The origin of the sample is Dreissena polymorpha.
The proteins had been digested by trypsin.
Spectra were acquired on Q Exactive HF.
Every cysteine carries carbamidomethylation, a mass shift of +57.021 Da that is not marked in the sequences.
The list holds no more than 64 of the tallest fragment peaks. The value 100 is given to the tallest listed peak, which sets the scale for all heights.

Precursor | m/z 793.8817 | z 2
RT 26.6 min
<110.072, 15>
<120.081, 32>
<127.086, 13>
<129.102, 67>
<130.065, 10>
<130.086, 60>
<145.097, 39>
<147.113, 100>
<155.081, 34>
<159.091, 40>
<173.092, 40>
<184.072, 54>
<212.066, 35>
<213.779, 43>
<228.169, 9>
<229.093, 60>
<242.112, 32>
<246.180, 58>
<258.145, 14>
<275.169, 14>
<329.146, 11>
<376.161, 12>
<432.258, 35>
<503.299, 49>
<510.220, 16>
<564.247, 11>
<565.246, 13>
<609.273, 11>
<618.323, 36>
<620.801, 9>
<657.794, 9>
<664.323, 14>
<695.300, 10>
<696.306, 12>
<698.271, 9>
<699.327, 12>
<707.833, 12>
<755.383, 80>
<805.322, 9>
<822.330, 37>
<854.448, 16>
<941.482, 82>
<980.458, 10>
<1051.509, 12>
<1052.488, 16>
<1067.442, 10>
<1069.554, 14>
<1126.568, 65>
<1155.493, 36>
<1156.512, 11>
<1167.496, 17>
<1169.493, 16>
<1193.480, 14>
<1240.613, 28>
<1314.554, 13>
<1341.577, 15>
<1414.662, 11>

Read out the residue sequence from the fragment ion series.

Neutral precursor mass: 1585.749 Da, from m/z 793.8817 at charge 2+.

From the C-terminus, the y series, with water plus one proton (19.018) as its origin:
y1 147.113: +128.095 = K
y2 246.180: +99.067 = V
y3 432.258: +186.078 = W
y4 503.299: +71.041 = A
y5 618.323: +115.024 = D
y6 755.383: +137.060 = H
y7 854.448: +99.065 = V
y8 941.482: +87.034 = S
y9 1069.554: +128.072 = Q
y10 1126.568: +57.014 = G
y11 1240.613: +114.045 = N
y13 1414.662: +174.049 = a mass that would fit S + S
Mass difference, last y ion to MH+: 172.09 = a gap (could be A + T, in either order)

b ions in order from the N-terminus, measured from a proton (1.007):
b2 173.092: +172.085 = a gap (could be A + T, in either order)
b 1155.493: +982.401 = a gap of unknown composition
b 1341.577: +186.084 = W
MH+ - H2O - last b ion: 227.17 = a gap (could be K + V, in either order)

Sequence with mass gaps: [172.085 Da][174.049 Da]NGQSVHDAWVK.

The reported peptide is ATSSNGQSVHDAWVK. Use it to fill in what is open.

AT weighs 172.085, for the gap of 172.085.
SS weighs 174.064, for the gap of 174.049.
The peptide's calculated mass is 1585.748 Da.

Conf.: 99%
Matched peaks:
147.113 y1
246.180 y2
432.258 y3
503.299 y4
618.323 y5
755.383 y6
854.448 y7
941.482 y8
1069.554 y9
1126.568 y10
1240.613 y11
620.801 y11++
664.323 y12++
1414.662 y13
707.833 y13++
173.092 b2
1155.493 b12
1341.577 b13
129.102 y1-H2O
130.086 y1-NH3
228.169 y2-H2O
699.327 y13-NH3++
155.081 b2-H2O
242.112 b3-H2O
329.146 b4-H2O
1067.442 b11-NH3
145.097 a2
110.072 immonium H
159.091 immonium W